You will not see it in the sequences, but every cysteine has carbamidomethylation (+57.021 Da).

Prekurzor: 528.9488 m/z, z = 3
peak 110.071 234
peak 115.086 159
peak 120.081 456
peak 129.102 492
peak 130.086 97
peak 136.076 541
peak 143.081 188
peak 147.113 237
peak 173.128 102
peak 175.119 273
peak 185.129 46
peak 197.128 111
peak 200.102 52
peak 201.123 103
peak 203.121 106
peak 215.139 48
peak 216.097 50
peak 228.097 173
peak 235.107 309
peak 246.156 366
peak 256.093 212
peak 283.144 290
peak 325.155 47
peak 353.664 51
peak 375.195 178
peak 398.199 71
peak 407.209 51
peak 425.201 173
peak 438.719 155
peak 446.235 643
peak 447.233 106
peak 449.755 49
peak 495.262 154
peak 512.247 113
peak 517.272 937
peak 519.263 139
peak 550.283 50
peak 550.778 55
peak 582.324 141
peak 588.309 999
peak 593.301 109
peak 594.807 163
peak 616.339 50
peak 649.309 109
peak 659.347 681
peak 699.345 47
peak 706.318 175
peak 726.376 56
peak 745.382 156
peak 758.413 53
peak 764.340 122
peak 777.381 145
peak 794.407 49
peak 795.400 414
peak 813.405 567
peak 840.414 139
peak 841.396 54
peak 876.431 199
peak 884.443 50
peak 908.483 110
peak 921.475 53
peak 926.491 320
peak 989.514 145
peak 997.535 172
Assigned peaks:
mz,ion
115.09,internal AA-CO
143.08,internal AA
173.13,internal IS-CO
175.12,y1
185.13,internal LA
201.12,internal IS
246.16,y2
375.20,y3
398.20,b8-H2O(2+)
407.21,b8(2+)
446.24,y4
517.27,y5
582.32,b5
588.31,y6
659.35,y7
726.38,b7
795.40,b8-H2O
813.41,b8
908.48,b9-H2O
926.49,b9
997.54,b10
Top hit: KPDQISGSLAAAAEAR, 99%
Modifications: none; Formula: C66H113N21O24; Mass error: -1.4 ppm; Matched intensity: 51%; Bonds covered: 10 of 15; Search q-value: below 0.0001; Protein: Target of Myb protein 1 (NEZAVI_LOCUS8380, A0A9P0HAS7); Residues: 394-409; Protein's organism: Nezara viridula; Observed mass: 1583.825 Da; Residues whose order the peaks leave open: K1-I5, S6-G7

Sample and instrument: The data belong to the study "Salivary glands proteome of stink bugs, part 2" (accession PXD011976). The sample was prepared from Nezara viridula. Sample conditions: material: salivary glands; sex and stage: mature female; extract: soluble protein extract, trypsin digest. Digestion was done with trypsin. The spectra were recorded on Q Exactive Plus.